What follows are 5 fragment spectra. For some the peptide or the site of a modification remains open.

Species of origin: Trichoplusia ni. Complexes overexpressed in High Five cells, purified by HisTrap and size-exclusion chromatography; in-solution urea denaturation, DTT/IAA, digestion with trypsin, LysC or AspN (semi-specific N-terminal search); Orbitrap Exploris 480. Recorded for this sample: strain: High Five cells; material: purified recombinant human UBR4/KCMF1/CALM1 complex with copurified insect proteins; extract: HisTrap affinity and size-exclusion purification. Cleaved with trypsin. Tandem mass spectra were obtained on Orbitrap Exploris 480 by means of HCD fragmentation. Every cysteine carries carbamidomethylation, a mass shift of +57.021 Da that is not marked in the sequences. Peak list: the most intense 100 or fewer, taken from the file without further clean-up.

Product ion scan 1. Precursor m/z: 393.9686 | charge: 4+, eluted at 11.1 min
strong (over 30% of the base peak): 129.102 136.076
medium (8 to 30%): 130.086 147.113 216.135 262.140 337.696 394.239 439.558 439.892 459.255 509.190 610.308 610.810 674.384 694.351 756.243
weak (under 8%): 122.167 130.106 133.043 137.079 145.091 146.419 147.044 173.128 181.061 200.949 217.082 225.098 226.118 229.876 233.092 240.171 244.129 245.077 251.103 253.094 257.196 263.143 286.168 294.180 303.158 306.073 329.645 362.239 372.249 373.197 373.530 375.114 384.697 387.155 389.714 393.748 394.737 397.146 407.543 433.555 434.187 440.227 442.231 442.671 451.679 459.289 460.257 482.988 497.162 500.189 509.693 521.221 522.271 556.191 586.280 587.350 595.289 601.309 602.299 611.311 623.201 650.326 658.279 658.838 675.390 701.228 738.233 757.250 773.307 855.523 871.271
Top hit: KKPPRVEDTCSKK - 75%
Annotated peaks: 129.102: b2²⁺ | 147.113: y1 | 610.308: y10²⁺ | 130.086: y1-NH3 | 610.810: y10²⁺ M+1 | 439.558: y11³⁺ | 439.892: y11³⁺ M+1 | 694.351: internal-PPRVED | 440.227: y11³⁺ M+2 | 658.838: y11²⁺ | 433.555: b11³⁺ | 389.714: precursor-NH3⁴⁺ | 601.309: y10-H2O²⁺ | 240.171: b2-NH3 | 611.311: y10²⁺ M+2 | 133.043: imm(C(cam)) | 650.326: y11-NH3²⁺ | 362.239: y3 | 522.271: y4 | 303.158: y5-H2O²⁺ | 257.196: b2

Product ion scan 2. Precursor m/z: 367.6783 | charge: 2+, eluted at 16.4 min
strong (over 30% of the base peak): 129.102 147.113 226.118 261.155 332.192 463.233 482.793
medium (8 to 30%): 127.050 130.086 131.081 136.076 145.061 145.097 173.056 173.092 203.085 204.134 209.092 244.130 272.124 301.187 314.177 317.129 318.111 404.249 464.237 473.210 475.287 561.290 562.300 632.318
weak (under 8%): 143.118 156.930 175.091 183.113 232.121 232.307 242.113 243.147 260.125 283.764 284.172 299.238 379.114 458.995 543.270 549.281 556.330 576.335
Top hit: DGVMANK - 85%
Annotated peaks: 463.233: y4 | 129.102: y1-H2O | 147.113: y1 | 261.155: y2 | 332.192: y3 | 244.130: a3 | 130.086: y1-NH3 | 173.056: b2 | 562.300: y5 | 145.061: a2 | 203.085: internal-MA | 272.124: b3 | 464.237: y4 M+1 | 317.129: internal-MAN | 243.147: y2-H2O | 232.121: y4²⁺ | 175.091: internal-MA-CO

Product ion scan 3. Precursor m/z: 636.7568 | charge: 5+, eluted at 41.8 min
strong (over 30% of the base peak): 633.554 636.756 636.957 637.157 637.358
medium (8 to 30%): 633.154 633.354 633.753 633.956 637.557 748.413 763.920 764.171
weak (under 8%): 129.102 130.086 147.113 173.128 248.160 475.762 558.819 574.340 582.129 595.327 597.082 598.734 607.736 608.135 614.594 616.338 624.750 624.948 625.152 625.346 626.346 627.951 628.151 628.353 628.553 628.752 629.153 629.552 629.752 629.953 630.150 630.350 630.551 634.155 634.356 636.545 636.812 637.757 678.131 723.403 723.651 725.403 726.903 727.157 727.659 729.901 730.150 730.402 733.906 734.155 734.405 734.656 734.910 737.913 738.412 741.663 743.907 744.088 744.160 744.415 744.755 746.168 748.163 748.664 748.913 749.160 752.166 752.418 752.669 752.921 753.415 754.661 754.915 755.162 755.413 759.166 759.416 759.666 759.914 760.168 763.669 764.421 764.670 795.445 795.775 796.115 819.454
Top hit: unknown

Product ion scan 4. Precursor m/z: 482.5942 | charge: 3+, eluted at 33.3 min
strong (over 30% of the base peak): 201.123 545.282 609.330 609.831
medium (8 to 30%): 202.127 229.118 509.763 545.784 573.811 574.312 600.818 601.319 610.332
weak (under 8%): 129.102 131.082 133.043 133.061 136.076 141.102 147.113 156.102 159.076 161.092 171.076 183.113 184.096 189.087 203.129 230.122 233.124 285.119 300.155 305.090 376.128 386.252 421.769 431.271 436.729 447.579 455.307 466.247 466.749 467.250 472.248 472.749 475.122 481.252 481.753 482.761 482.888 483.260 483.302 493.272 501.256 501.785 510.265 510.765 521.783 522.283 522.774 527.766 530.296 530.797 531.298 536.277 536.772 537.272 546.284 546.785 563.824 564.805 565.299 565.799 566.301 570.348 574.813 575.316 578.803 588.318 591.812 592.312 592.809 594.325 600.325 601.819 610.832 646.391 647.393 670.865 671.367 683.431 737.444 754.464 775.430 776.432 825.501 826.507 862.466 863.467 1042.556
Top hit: DIASGCAALRRQK - 85%
Annotated peaks: 609.330: y11²⁺ | 201.123: a2 | 609.831: y11²⁺ M+1 | 573.811: y10²⁺ | 610.332: y11²⁺ M+2 | 574.312: y10²⁺ M+1 | 229.118: b2 | 600.818: y11-NH3²⁺ | 601.319: y11-NH3²⁺ M+1 | 202.127: a2 M+1 | 530.296: y9²⁺ | 600.325: y11-H2O²⁺ | 574.813: y10²⁺ M+2 | 565.299: y10-NH3²⁺ | 530.797: y9²⁺ M+1 | 610.832: y11²⁺ M+3 | 601.819: y11-NH3²⁺ M+2 | 521.783: y9-NH3²⁺ | 565.799: y10-NH3²⁺ M+1 | 522.283: y9-NH3²⁺ M+1 | 300.155: b3 | 754.464: y6-NH3 | 230.122: b2 M+1 | 825.501: y7-NH3 | 531.298: y9²⁺ M+2 | 159.076: internal-AS | 566.301: y10-NH3²⁺ M+2 | 431.271: y3 | 131.082: internal-AS-CO | 493.272: y8-NH3²⁺ | 129.102: y1-H2O | 133.043: imm(C(cam)) | 683.431: y5-NH3 | 826.507: y7-NH3 M+1 | 421.769: y7²⁺ | 570.348: y4-NH3 | 305.090: internal-SGC | 501.785: y8²⁺ | 203.129: a2 M+2 | 376.128: internal-ASGC | 147.113: y1 | 575.316: y10²⁺ M+3 | 1042.556: y9-NH3 | 564.805: y10-H2O²⁺ | 386.252: y6²⁺

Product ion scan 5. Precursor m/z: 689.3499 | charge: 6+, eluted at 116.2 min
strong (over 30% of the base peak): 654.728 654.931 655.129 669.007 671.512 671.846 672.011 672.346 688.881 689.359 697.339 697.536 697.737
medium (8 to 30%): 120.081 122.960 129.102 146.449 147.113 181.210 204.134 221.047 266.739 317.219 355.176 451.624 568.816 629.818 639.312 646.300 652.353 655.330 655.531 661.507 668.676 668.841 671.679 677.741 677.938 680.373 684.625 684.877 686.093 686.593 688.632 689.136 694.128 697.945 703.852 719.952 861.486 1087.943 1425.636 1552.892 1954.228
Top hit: not identified